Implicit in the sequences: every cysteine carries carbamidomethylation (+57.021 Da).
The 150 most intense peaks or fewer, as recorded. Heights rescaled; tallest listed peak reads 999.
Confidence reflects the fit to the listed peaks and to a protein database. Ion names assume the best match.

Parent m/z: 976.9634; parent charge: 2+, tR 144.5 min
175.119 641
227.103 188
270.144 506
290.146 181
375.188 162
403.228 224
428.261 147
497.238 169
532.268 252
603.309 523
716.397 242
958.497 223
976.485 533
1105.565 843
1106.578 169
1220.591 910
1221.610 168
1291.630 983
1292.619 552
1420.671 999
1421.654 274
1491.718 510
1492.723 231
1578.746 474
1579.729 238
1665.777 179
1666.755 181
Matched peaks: 175.119 y1 | 270.144 b3-H2O | 290.146 y2 | 375.188 b4 | 403.228 y3 | 532.268 y4 | 603.309 y5 | 716.397 y6 | 958.497 y8 | 1105.565 y9 | 1106.578 y9 13C | 1220.591 y10 | 1291.630 y11 | 1420.671 y12 | 1421.654 b14 | 1491.718 y13 | 1492.723 y13 13C | 1578.746 y14 | 1665.777 y15
Candidates, best first:
1. SSLSSAQ[Deamidated]ADFNQLAELDR, 99%
PTMs: deamidation on Q7
Protein match: Spectrin alpha chain, non-erythrocytic 1 (Sptan1, P16546)
Location: 2138-2155
Taxon: Mus musculus

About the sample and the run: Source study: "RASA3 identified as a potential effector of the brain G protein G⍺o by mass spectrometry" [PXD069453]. Sample: Mus musculus. Digestion enzyme: trypsin. Note that the instrument was Q Exactive Plus.